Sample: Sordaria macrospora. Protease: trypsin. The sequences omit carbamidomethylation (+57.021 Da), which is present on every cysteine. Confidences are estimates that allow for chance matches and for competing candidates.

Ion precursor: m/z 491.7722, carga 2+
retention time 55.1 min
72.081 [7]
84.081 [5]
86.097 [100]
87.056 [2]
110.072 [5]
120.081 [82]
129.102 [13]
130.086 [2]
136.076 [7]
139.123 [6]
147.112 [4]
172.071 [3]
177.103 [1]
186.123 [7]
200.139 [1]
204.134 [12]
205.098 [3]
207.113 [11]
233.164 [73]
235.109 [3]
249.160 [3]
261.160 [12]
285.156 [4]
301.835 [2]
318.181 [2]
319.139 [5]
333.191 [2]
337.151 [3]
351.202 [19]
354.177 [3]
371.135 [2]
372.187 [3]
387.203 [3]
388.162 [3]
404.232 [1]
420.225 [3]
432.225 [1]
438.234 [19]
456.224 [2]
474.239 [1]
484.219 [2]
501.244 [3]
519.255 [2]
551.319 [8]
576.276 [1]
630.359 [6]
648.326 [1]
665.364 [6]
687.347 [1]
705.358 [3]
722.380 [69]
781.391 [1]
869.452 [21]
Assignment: LFGNLSFGK
Match probability: 0.99
Other candidates: none found
Mods: none
Molecular formula: C47H71N11O12
Intensity explained: 88%
Bond coverage: 8 of 8
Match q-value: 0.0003
Taxon: Sordaria macrospora
Cleavage: one end was not made by the enzyme
Order taken from the database: none
Fragment annotation:
84.081: Imm-K-NH3
86.097: Imm-L/I
87.056: Imm-N
120.081: Imm-F
129.102: y1-H2O+
130.086: y1-NH3+
147.112: y1+
172.071: int. GN
177.103: int. FG-CO
186.123: y2-H2O+
204.134: y2+
205.098: int. FG
207.113: int. SF-CO
233.164: a2+
235.109: int. SF
261.160: b2+
285.156: int. GNL
318.181: b3+
319.139: int. FGN
333.191: y3-H2O+
351.202: y3+
372.187: int. GNLS
404.232: a4+
420.225: y4-H2O+
432.225: b4+
438.234: y4+
551.319: y5+
665.364: y6+
705.358: y7-NH3+
722.380: y7+
869.452: y8+